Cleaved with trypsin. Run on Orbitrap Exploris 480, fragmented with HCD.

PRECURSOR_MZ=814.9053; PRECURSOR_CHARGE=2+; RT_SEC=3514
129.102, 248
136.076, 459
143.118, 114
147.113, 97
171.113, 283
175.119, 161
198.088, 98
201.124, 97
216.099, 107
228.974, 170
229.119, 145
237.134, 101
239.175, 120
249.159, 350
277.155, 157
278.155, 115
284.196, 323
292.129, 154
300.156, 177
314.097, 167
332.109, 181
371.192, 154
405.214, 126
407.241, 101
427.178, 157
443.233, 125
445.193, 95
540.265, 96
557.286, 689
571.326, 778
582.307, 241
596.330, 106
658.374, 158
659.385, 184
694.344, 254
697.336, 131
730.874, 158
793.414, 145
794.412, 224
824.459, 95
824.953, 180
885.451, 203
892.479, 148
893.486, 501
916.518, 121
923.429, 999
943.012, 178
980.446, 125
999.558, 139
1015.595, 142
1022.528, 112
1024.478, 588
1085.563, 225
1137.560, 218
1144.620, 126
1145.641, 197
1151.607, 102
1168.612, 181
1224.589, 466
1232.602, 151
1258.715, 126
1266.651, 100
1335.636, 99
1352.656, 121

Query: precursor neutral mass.
A neutral mass of 1627.796 Da follows from (m/z − 1.00728) × 2.

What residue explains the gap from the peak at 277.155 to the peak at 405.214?
They sit 128.059 apart, and that matches glutamine (Q) (residue mass 128.059).

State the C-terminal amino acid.
Residue: arginine (R).

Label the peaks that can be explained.
y1 at 175.119 | y4 at 582.307 | y5 at 697.336 | y7 at 923.429 | y8 at 1024.478 | y9 at 1137.560 | y10 at 1224.589 | y11 at 1352.656 | b2 at 277.155 | b3 at 405.214 | y11-NH3 at 1335.636 | a2 at 249.159 | Imm-Y at 136.076

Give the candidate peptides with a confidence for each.
LYQSLTPEDLYMR
Conf.: confident
Probably co-isolated: VALIM[+15.9949]SLANEPPVMK, charge 2, m/z 814.94; its peaks: y1 at 147.113 | b2 at 171.113 | y2 at 278.155 | b3 at 284.196 | y5 at 571.326 | y8 at 885.451 | y10 at 1085.563 | y11 at 1232.602